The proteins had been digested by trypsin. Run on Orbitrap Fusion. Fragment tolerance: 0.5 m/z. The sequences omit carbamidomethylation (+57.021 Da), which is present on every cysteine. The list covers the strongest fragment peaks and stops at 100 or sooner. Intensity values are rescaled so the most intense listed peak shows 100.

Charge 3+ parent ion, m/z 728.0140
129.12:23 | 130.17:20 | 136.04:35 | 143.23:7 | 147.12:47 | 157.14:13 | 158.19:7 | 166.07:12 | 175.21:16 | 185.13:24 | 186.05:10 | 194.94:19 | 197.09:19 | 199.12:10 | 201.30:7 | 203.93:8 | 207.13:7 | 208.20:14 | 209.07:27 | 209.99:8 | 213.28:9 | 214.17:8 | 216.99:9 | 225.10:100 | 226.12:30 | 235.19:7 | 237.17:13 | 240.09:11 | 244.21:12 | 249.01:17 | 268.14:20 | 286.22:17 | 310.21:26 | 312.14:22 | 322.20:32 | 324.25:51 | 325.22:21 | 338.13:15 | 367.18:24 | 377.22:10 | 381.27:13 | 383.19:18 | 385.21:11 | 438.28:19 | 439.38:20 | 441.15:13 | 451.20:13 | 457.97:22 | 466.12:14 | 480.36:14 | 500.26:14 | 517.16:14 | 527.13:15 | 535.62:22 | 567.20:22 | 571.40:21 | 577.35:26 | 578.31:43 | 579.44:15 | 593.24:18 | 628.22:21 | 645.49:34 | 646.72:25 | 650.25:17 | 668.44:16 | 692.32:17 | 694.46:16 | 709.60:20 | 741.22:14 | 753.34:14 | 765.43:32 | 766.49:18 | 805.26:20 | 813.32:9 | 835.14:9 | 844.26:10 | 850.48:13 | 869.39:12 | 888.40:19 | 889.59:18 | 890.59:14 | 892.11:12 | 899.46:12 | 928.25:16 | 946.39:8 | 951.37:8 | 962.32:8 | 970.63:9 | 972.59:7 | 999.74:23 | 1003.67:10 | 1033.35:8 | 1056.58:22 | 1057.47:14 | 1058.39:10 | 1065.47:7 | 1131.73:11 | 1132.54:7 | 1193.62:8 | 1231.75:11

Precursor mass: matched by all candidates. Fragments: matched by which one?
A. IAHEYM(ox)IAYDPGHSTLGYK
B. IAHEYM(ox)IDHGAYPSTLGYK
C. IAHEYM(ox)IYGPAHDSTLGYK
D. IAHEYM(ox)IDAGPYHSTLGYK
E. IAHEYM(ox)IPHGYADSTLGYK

Answer: B (IAHEYM(ox)IDHGAYPSTLGYK).

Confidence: near certain, 99%
Labelled peaks:
mz,ion
129.12,y1-H2O
136.04,Imm-Y
147.12,y1
157.14,a2
185.13,b2
310.21,y2
322.20,b3
367.18,y3
381.27,b6++
451.20,b4
480.36,y4
500.26,y9++
578.31,y15+++
668.44,y6
709.60,b12++
765.43,y7
766.49,y7 isotope
999.74,y17++
1056.58,y10
1057.47,y10 isotope
1193.62,y11